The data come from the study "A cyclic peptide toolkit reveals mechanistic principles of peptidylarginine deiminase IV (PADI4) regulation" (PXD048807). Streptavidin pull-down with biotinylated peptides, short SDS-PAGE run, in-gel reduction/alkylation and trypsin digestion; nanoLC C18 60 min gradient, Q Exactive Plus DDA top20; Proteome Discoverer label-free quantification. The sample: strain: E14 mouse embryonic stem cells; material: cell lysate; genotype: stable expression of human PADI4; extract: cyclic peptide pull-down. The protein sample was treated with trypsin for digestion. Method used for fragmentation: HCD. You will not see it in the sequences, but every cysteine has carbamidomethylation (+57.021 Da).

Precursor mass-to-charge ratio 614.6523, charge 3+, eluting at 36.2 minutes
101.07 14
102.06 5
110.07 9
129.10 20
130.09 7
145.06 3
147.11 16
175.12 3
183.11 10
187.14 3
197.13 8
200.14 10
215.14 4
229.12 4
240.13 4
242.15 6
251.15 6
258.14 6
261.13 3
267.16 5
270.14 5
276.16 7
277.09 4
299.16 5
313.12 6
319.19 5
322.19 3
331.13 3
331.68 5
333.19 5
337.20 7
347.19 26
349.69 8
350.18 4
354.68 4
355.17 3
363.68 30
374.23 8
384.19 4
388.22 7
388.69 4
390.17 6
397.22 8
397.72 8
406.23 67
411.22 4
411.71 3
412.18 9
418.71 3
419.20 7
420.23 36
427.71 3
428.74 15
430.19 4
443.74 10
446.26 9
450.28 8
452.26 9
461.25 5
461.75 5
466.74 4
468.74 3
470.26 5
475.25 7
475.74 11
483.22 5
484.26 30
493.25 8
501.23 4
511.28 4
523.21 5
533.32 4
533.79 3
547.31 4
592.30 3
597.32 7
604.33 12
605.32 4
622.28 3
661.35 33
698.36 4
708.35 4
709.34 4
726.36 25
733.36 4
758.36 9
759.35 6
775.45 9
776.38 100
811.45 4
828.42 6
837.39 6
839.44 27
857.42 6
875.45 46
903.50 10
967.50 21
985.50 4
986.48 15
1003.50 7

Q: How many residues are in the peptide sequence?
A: The peptide is 17 residues long.

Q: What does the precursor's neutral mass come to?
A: Computed: 1840.935 Da. Method: (m/z − 1.00728) × 3.

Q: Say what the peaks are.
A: y1 147.11 | y2 276.16 | y3 347.19 | y4 446.26 | y5 547.31 | y6 604.33 | y7 661.35 | y8 776.38 | y8^2 388.69 | y9 875.45 | y10 1003.50 | y16^2 857.42 | b2 200.14 | b3 337.20 | b4 450.28 | b5 597.32 | b5^2 299.16 | b6 726.36 | b6^2 363.68 | b7 839.44 | b7^2 420.23 | b8 967.50 | b8^2 484.26 | b9^2 533.79 | y1-18 129.10 | y1-17 130.09 | y2-18 258.14 | y8-18 758.36 | y8-17 759.35 | y10-18 985.50 | y10-17 986.48 | y10-18^2 493.25 | b2-17 183.11 | b3-18 319.19 | b5-64 533.32 | b6-18 708.35 | b6-17 709.34 | b6-18^2 354.68 | b6-17^2 355.17 | b7-18^2 411.22 | b7-17^2 411.71 | b8-64 903.50 | b8-18^2 475.25 | b8-17^2 475.74 | a6 698.36 | a7 811.45 | int. IQ 242.15 | int. HL 251.15 | int. LM(+15.99) 261.13 | int. M(+15.99)E 277.09 | int. AHL 322.19 | int. N(+0.98)GGT 331.13 | int. LM(+15.99)E 390.17 | int. EIQV 470.26 | imm(Q) 101.07 | imm(E) 102.06 | imm(H) 110.07

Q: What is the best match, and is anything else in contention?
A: KAHLM(+15.99)EIQVN(+0.98)GGTVAEK 99%